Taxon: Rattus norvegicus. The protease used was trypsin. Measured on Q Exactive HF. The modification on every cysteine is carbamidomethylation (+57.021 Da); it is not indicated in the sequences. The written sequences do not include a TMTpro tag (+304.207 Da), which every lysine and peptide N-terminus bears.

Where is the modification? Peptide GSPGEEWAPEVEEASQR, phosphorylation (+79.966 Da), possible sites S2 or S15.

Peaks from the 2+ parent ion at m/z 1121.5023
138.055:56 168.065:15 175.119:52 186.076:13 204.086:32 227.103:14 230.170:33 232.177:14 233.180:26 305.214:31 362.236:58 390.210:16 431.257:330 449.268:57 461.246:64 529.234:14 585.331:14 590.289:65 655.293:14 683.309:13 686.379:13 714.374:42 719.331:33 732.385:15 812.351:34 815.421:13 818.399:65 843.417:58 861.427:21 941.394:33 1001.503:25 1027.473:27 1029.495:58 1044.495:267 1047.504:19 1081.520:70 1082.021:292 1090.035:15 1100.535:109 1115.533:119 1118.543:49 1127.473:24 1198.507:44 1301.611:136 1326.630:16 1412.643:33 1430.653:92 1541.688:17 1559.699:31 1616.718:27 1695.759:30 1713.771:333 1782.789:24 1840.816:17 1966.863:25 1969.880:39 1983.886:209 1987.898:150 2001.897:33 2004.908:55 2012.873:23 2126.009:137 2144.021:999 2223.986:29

With the modification on S2 there is a fit to y9 at 1044.495, y11 at 1301.611 and y15 at 1713.771; with it on S15 there is not. GS[Phospho]PGEEWAPEVEEASQR, modified at S2.

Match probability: 99%
Peak annotations: y1 (175.12); internal PE (227.10); tag ion (305.21); b1 (362.24); y3 (390.21); b2-H3PO4 (431.26); y4 (461.25); b2 (529.23); b4-H3PO4 (585.33); y5 (590.29); internal PEVEEA (655.29); b4 (683.31); b5-H3PO4 (714.37); y6 (719.33); b5 (812.35); y7 (818.40); b6-H3PO4 (843.42); b6 (941.39); y9-NH3 (1027.47); b7-H3PO4 (1029.50); y9 (1044.50); b8-H3PO4 (1100.54); y10 (1115.53); b7 (1127.47); b8 (1198.51); y11 (1301.61); b10-H3PO4 (1326.63); y12-H2O (1412.64); y12 (1430.65); y13-H2O (1541.69); y13 (1559.70); y14 (1616.72); y15-H2O (1695.76); y15 (1713.77); y16-H3PO4 (1782.79)